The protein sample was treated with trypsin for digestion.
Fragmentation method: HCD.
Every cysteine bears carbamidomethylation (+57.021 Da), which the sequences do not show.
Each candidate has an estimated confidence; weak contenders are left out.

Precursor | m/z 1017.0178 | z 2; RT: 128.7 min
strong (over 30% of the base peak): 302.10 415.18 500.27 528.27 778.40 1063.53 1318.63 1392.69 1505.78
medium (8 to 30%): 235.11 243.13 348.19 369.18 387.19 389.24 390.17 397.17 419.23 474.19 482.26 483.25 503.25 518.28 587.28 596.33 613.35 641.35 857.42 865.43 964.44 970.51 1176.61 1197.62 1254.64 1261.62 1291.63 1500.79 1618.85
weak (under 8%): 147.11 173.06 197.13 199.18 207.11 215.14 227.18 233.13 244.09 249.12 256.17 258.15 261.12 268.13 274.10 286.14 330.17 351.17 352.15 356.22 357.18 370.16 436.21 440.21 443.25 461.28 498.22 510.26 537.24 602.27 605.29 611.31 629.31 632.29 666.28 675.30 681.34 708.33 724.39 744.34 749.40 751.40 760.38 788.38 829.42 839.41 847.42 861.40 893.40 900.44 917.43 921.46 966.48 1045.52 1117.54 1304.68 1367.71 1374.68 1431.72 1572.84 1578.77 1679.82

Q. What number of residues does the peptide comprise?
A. Length: 18 residues.

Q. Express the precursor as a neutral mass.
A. Using (m/z − 1.00728) × 2, the mass is 2032.021 Da.

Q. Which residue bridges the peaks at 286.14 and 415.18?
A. The observed gap, 129.04, agrees with the residue mass of glutamate (E), 129.04.

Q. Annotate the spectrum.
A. y(9) 1063.53, b(4) 415.18, y(12) 1392.69, y(4)-H2O 500.27, y(6) 778.40, internal-N[+0.9840]GE 302.10, b(5) 528.27, y(13) 1505.78, y(10) 1176.61, b(8) 857.42, a(4) 387.19, b(4)-H2O 397.17, y(7) 865.43, internal-PYE 390.17, y(3) 389.24, a(6) 613.35, internal-PYEL 503.25, y(4) 518.28, b(6) 641.35, internal-EI 243.13, b(9) 970.51, y(14) 1618.85, b(8)-H2O 839.41, internal-PYELE 632.29, internal-II 227.18, internal-IT 215.14, internal-PY 261.12, internal-IITD 443.25, b(5)-H2O 510.26, y(9)-H2O 1045.52, y(1) 147.11, b(3) 286.14, internal-PTSPYE 675.30, internal-II-CO 199.18, y(8) 966.48, internal-N[+0.9840]G 173.06, y(12)-H2O 1374.68, internal-ITD 330.17, y(6)-H2O 760.38, b(3)-H2O 268.13, y(7)-H2O 847.42, internal-PY-CO 233.13, internal-EII 356.22, b(7)-H2O 724.39, internal-IT-H2O 197.13, a(3) 258.15, y(5) 681.34

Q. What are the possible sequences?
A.
* LN[+0.9840]GEIITDLPTSPYELEK (0.98)